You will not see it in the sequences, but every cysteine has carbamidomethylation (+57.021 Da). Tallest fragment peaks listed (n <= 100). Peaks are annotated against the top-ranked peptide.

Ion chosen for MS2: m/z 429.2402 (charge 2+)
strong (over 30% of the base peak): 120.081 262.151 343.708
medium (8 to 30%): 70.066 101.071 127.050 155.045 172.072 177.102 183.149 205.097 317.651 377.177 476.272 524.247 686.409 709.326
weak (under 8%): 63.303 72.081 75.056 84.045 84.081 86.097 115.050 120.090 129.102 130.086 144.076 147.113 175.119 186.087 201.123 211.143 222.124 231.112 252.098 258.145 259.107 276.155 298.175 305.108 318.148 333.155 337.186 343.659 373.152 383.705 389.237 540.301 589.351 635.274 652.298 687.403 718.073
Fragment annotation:
147.113 y1
276.155 y2
389.237 y3
476.272 y4
589.351 y5
686.409 y6
343.708 y6++
172.072 b2
129.102 y1-H2O
130.086 y1-NH3
258.145 y2-H2O
155.045 b2-NH3
252.098 b3-NH3
144.076 a2
298.175 int(PIS)
540.301 int(PISLE)
70.066 P immonium
84.045 E-H2O immonium
84.081 K-NH3 immonium
86.097 L/I immonium
Putative IDs:
- GNPISLEK (prob. 99%)
Mods: none
Protein match: Glutathione peroxidase (PSYICH_LOCUS2376, A0A9P0CMV6)
Position in protein: 69-76
Organism: Psylliodes chrysocephalus
Likely co-fragmented peptide: FGQFDSR, 2+, precursor 428.70. Ions: y1 175.119, b2 205.097, y2 262.151, b3 333.155, y3 377.177, y4 524.247, y6 709.326

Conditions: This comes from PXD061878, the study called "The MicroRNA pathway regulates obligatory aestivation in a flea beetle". Species sampled: Psylliodes chrysocephalus. The sample: material: whole body, adult females (pool of 4). Digestion was done with trypsin. The mass spectrometer used was Q Exactive, with HCD as the fragmentation method.